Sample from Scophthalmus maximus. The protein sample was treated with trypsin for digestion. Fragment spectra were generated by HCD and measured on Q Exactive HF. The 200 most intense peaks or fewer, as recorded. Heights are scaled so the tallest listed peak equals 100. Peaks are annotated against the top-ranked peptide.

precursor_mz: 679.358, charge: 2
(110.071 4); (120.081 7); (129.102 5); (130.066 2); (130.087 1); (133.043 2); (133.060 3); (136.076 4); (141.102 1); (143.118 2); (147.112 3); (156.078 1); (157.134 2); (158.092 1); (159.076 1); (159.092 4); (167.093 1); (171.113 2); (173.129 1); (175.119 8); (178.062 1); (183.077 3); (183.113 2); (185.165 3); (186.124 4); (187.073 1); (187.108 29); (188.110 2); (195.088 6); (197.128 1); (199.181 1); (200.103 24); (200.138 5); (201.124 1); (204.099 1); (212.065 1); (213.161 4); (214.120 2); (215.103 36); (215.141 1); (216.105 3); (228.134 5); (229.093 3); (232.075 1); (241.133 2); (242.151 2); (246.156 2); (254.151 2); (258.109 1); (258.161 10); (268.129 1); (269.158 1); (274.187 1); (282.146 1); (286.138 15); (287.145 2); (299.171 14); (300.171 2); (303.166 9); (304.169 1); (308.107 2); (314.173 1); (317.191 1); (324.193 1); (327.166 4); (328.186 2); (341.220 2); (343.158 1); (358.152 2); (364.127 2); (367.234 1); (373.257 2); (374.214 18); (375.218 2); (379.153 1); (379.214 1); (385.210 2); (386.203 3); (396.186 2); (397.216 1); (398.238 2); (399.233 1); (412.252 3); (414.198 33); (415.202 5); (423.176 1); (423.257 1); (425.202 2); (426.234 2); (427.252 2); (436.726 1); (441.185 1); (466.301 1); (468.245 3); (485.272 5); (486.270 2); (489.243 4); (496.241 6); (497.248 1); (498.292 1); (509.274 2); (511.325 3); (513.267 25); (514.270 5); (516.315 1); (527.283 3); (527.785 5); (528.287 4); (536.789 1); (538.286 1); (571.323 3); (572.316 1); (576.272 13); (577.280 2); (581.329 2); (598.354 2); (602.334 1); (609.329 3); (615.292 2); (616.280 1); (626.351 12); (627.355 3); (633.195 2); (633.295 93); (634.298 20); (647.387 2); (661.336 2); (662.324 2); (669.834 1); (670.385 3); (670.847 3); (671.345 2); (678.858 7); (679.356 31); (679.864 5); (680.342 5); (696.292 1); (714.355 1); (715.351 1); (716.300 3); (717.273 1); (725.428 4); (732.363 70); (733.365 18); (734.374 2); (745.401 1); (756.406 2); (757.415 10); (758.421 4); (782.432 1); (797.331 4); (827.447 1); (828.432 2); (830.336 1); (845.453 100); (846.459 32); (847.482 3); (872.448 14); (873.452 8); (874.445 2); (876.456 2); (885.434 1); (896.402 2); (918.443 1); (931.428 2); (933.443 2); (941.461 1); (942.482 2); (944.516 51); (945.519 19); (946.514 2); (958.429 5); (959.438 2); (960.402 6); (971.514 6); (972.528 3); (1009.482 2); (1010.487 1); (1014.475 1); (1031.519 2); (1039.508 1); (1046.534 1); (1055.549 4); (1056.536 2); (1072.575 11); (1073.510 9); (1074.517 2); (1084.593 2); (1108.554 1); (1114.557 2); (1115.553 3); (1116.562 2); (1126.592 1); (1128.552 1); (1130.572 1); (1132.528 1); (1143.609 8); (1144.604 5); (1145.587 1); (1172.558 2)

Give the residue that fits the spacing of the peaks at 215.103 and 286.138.
Spacing 71.035 -> alanine (A), residue mass 71.037.

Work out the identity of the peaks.
y9 = 845.453 | y7 = 633.295 | y8 = 732.363 | y10 = 944.516 | b2 = 215.103 | b4 = 414.198 | y9 13C = 846.459 | p^2 = 679.356 | a2 = 187.108 | b5 = 513.267 | internal-AQ = 200.103 | y7 13C = 634.298 | y10 13C = 945.519 | y8 13C = 733.365 | y4 = 374.214 | b3 = 286.138 | internal-VAQ = 299.171 | y6 = 576.272 | b6 = 626.351 | y11 = 1072.575 | y1 = 175.119 | y12 = 1143.609 | b5-NH3 = 496.241 | internal-QV = 228.134 | y11-H2O^2 = 527.785 | y12 13C = 1144.604 | b4 13C = 415.202 | a5 = 485.272 | internal-QV-CO = 200.138 | b5 13C = 514.270 | y11-H2O^2 13C = 528.287 | y5 = 489.243 | internal-VL = 213.161 | y11-NH3 = 1055.549 | internal-AQVL = 412.252 | internal-VL-CO = 185.165 | a4 = 386.203 | b6 13C = 627.355 | b2 13C = 216.105 | b6-NH3 = 609.329 | p-NH3^2 = 670.847 | y4 13C = 375.218 | y6 13C = 577.280 | internal-QVL = 341.220 | y2 = 246.156 | internal-VAQV = 398.238 | internal-VA-CO = 143.118 | b4-H2O = 396.186 | a6 = 598.354 | y10 13C2 = 946.514 | p-NH3^2 13C = 671.345 | b3 13C = 287.145 | a2 13C = 188.110 | internal-VA = 171.113 | y8 13C2 = 734.374 | y12-NH3 = 1126.592 | b3-H2O = 268.129 | y1-NH3 = 158.092 | b5-NH3 13C = 497.248 | y11^2 = 536.789 | y8-H2O = 714.355 | y3 = 317.191

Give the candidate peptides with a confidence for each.
DVAQVLVGSDGAAR, 0.99

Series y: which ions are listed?
y1, y2, y3, y4, y5, y6, y7, y8, y9, y10, y11 and y12.